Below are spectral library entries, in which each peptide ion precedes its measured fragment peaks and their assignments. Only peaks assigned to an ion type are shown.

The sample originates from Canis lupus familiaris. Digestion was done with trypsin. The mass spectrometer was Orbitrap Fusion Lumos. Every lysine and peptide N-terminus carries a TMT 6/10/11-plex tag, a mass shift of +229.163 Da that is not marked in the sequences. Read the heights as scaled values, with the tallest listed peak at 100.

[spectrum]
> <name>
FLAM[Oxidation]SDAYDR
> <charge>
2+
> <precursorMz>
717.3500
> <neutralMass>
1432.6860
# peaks
1195.582;18.8 (b9-CH4SO)
993.466;29.7 (y9-CH4SO)
917.491;16.4 (b7-CH4SO)
910.455;13.3 (b6)
880.382;20.2 (y8-CH4SO)
846.458;63.2 (b6-CH4SO)
809.345;12.3 (y7-CH4SO)
726.306;14.7 (y6)
644.398;18.7 (b4-CH4SO)
639.273;14.0 (y5)
561.360;39.7 (b3)
524.247;81.9 (y4)
490.322;39.4 (b2)
462.329;15.2 (a2)
436.182;11.1 (y3-NH3)
377.238;37.3 (b1)
349.244;44.8 (a1)
273.120;13.6 (y2-NH3)
230.170;100.0 (tag ion)
175.118;87.6 (y1)
158.092;11.6 (y1-NH3)
136.075;15.1 (imm(Y))
Est. probability: 99%

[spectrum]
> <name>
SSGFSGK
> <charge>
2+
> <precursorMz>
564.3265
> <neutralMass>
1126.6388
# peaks
811.452;21.9 (y6)
752.381;12.6 (b6)
724.419;13.1 (y5)
695.356;11.0 (b5)
667.400;9.8 (y4)
608.323;18.3 (b4)
580.331;7.9 (a4)
555.321;11.4 (p-H2O^2+)
520.328;24.3 (y3)
461.256;9.5 (b3)
433.296;18.1 (y2)
404.234;10.1 (b2)
376.276;26.0 (y1)
317.202;20.5 (b1)
289.207;12.1 (a1)
230.170;100.0 (tag ion)
Est. probability: 99%

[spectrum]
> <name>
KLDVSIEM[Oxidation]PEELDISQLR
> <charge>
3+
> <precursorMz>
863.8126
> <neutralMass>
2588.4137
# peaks
1282.660;19.4 (y11-CH4SO)
1199.628;62.1 (y10)
1102.575;13.4 (y9)
973.531;30.6 (y8)
815.540;100.0 (b3)
695.907;19.2 (b8^2+)
622.388;52.1 (b7^2+)
616.380;35.9 (y5)
557.867;24.3 (b6^2+)
503.294;13.5 (y4)
501.324;56.0 (b5^2+)
492.319;14.9 (b5-H2O^2+)
457.804;12.5 (b4^2+)
356.144;16.3 (internal PEE)
230.170;44.5 (tag ion)
175.119;28.5 (y1)
Est. probability: 99%

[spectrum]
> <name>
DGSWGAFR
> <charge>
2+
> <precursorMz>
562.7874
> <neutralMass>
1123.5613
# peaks
803.390;29.0 (b6)
780.380;100.0 (y7)
775.394;15.9 (a6)
732.352;32.4 (b5)
675.332;10.2 (b4)
636.332;5.0 (y5)
553.781;6.5 (p-H2O^2+)
433.219;5.2 (y4-NH3)
345.197;72.4 (b1)
322.187;9.3 (y2)
305.161;18.8 (y2-NH3)
230.170;44.6 (tag ion)
175.118;26.6 (y1)
158.092;7.5 (y1-NH3)
120.080;16.9 (imm(F))
112.087;4.5 (imm(R-NH3))
Est. probability: 98%

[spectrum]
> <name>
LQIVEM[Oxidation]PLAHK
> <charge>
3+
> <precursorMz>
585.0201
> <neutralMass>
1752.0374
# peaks
1006.588;3.6 (y7-CH4SO)
959.543;21.7 (b6)
895.546;25.7 (b6-CH4SO)
877.540;4.0 (y6-CH4SO)
812.509;66.7 (b5)
794.509;41.5 (y5)
784.512;8.2 (a5)
697.456;15.5 (y4)
683.465;56.6 (b4)
655.471;4.1 (a4)
556.402;11.7 (a3)
513.334;100.0 (y2)
471.313;48.3 (b2)
471.277;1.8 (y6^2+)
443.318;4.5 (a2)
376.276;67.7 (y1)
376.152;2.9 (internal VEM[Oxidation])
359.250;3.0 (y1-NH3)
315.259;6.8 (a1)
282.181;3.1 (internal PLA)
277.085;7.4 (internal EM[Oxidation])
245.094;2.1 (internal M[Oxidation]P)
230.170;36.4 (tag ion)
229.118;4.8 (internal VE)
209.103;2.7 (internal AH)
110.072;10.2 (imm(H))
102.055;2.9 (imm(E))
Est. probability: 99%

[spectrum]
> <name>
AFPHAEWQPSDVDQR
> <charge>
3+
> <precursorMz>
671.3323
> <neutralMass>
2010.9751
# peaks
1130.525;7.5 (y9)
927.418;11.2 (y8-NH3)
882.467;56.2 (b6)
854.473;7.7 (a6)
816.384;55.1 (y7)
753.424;37.9 (b5)
719.331;7.3 (y6)
682.386;100.0 (b4)
654.392;33.9 (a4)
632.300;5.6 (y5)
598.806;6.0 (b8^2+)
545.328;25.6 (b3)
517.273;15.7 (y4)
514.216;5.3 (internal PSDVD)
448.276;93.1 (b2)
420.280;4.8 (a2)
303.177;74.3 (y2)
301.207;15.1 (b1)
300.119;6.0 (internal PSD)
286.151;7.1 (y2-NH3)
282.109;5.5 (internal PSD-H2O)
230.170;28.4 (tag ion)
175.118;23.8 (y1)
159.091;15.8 (imm(W))
110.071;19.0 (imm(H))
Est. probability: 99%